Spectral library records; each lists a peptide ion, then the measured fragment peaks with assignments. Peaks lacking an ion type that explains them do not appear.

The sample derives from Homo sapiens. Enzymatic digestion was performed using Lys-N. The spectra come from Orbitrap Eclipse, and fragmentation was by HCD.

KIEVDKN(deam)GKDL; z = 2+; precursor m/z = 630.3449
242.185:14 = b_2
244.129:12 = int DK
371.225:14 = b_3
498.278:11 = b_9-H2O(2+)
500.747:13 = y_9-H2O(2+)
507.278:30 = b_9(2+)
555.786:16 = b_10-H2O(2+)
564.791:23 = b_10(2+)
566.288:16 = y_10(2+)
621.828:50 = p-NH3(2+)
675.361:21 = y_6
772.373:30 = y_7-H2O
790.386:23 = y_7
828.435:13 = b_7
885.456:27 = b_8
889.453:43 = y_8
1000.475:32 = y_9-H2O
1018.504:100 = y_9
Confidence: high, 99%

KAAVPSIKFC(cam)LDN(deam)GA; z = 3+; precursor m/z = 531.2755
120.080:34 = imm. F
133.043:8 = imm. C(cam)
147.076:54 = y_2
183.113:8 = b_2-NH3
244.092:20 = y_3-H2O
262.103:34 = y_3
271.176:19 = b_3
298.176:10 = int PSI
342.248:46 = a_4
352.232:9 = b_4-H2O
359.119:9 = y_4-H2O
370.245:100 = b_4
377.129:13 = y_4
426.271:13 = int PSIK
471.792:8 = b_9(2+)
536.313:14 = b_6-H2O
551.810:9 = b_10(2+)
554.332:18 = b_6
573.338:8 = int PSIKF
608.356:13 = b_11(2+)
665.859:17 = b_12(2+)
667.409:25 = b_7
723.376:8 = b_13(2+)
733.374:18 = int PSIKFC(cam)
Confidence: high, 99%

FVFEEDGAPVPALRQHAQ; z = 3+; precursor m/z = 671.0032
120.081:100 = imm. F
130.050:4 = y_1-NH3
147.076:5 = y_1
169.133:16 = int PV-CO
197.128:7 = int PV
218.113:5 = y_2
219.148:69 = a_2
226.118:4 = int GAP
241.082:4 = int EE-H2O
244.092:5 = int DGA
247.143:31 = b_2
249.123:17 = int FE-CO
259.091:6 = int EE
277.118:19 = int FE
373.134:5 = int EDGA
406.159:6 = int FEE
460.755:37 = y_8(2+)
558.815:24 = y_10(2+)
594.341:5 = y_11(2+)
622.844:10 = y_12(2+)
639.331:7 = y_5
735.875:5 = y_14-H2O(2+)
736.372:5 = y_14-NH3(2+)
744.879:12 = y_14(2+)
752.414:6 = y_6
809.403:7 = y_15(2+)
823.457:6 = y_7
882.935:11 = y_16(2+)
903.484:8 = y_8-NH3
920.504:89 = y_8
1019.580:7 = y_9
1099.609:5 = y_10-NH3
1116.626:60 = y_10
1244.685:5 = y_12
Confidence: high, 99%

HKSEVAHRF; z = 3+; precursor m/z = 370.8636
120.080:13 = imm. F
230.127:22 = y_3(2+)
241.621:5 = b_4(2+)
248.152:5 = b_2-H2O
265.644:21 = y_4(2+)
266.161:19 = b_2
315.180:6 = y_5(2+)
322.183:15 = y_2
364.861:11 = p-H2O(3+)
442.217:5 = y_3-NH3
454.238:6 = a_4
459.245:78 = y_3
464.223:7 = b_4-H2O
482.235:21 = b_4
487.265:14 = y_8(2+)
530.281:100 = y_4
581.301:5 = b_5
629.350:15 = y_5
758.394:9 = y_6
845.425:16 = y_7
Confidence: high, 99%